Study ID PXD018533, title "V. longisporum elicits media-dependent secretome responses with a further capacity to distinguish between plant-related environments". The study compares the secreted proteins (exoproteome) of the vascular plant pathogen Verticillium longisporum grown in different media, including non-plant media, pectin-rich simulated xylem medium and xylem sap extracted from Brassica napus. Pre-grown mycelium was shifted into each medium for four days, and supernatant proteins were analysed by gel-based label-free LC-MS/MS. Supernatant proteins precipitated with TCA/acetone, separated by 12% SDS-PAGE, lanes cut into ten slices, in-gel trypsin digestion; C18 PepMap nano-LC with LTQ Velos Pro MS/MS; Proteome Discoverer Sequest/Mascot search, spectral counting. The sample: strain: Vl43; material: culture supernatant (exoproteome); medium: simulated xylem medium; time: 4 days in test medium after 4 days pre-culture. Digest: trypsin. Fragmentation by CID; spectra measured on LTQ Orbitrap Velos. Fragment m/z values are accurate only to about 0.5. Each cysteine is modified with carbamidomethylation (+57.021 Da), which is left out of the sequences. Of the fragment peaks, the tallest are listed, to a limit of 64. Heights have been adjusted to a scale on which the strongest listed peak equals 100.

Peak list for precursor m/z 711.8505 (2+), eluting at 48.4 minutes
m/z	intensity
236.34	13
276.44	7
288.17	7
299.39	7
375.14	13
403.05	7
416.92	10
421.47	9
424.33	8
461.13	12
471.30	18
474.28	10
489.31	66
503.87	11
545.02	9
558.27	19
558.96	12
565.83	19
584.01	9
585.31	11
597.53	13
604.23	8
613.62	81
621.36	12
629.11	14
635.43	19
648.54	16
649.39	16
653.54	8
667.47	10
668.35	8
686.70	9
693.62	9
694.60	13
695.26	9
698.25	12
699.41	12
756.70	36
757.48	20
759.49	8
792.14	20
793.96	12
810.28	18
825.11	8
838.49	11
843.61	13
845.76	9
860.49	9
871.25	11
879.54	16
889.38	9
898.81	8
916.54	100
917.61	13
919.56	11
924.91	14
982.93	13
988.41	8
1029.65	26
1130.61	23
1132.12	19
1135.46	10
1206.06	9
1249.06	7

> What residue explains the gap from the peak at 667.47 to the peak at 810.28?
For a gap of 142.81, the match is glutamate (E) with methylation, with residue mass 143.06.

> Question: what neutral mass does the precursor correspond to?
Neutral mass: 1421.686 Da; formula: (m/z − 1.00728) × 2.

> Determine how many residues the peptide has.
The peptide is 11 residues long.

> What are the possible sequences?
EYTICE[Methyl]PLDLR
ID confidence: strong, 90%

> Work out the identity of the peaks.
y7+ 916.54; y5+ 613.62; b4-H2O+ 489.31; y6+ 756.70; y8+ 1029.65; y9+ 1130.61; y9++ 565.83; b6+ 810.28; b5-H2O+ 649.39; y7+ isotope 917.61; b9+ 1135.46; b5+ 667.47; b7-H2O+ 889.38; y3+ 403.05; y2+ 288.17

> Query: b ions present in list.
b5, b6 and b9.

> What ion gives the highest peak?
Peak m/z 916.54 -> y7+: the last 7 residues (CEPLDLR), charge 1+.

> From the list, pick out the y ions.
y2, y3, y5, y6, y7, y8 and y9.

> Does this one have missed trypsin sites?
None.